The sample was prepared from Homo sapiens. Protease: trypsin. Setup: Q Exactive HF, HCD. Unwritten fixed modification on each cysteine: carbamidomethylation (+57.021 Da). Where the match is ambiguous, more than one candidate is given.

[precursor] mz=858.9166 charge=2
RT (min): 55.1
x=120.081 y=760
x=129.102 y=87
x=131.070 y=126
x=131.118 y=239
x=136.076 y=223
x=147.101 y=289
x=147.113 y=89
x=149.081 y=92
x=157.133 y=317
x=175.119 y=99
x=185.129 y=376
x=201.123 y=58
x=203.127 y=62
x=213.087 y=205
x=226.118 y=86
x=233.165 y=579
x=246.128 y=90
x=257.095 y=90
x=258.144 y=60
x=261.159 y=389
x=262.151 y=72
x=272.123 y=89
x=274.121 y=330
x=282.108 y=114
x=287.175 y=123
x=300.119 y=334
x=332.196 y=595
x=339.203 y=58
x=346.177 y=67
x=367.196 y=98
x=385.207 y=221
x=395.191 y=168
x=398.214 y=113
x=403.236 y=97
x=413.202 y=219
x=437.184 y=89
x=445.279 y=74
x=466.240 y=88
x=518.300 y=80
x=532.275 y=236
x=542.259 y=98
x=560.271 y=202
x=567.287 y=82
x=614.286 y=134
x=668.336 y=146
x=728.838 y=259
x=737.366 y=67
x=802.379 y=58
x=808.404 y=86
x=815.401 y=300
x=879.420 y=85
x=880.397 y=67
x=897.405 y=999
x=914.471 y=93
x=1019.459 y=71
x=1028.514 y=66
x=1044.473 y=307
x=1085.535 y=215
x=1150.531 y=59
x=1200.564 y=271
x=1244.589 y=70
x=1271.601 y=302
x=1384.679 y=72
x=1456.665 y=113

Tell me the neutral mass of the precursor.
1715.819 Da. Working: subtract the proton mass 1.00728 from the m/z, then multiply by 2.

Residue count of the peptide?
A total of 15 residues.

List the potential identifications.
{"LFPDSLFPADSEHNK": "99%"}

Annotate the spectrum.
120.081 (F immonium); 129.102 (y1-H2O); 147.113 (y1); 233.165 (a2); 261.159 (b2); 282.108 (internal PDS-H2O); 300.119 (internal PDS); 398.214 (y3); 413.202 (internal PDSL); 532.275 (a5); 542.259 (b5-H2O); 560.271 (b5); 614.286 (y5); 728.838 (b13++); 802.379 (y14++); 897.405 (y8); 1044.473 (y9); 1085.535 (b10-H2O); 1244.589 (y11); 1456.665 (b13)

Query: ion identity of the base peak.
The ion at m/z 897.405 is y8, corresponding to the last 8 residues (PADSEHNK), charge 1+.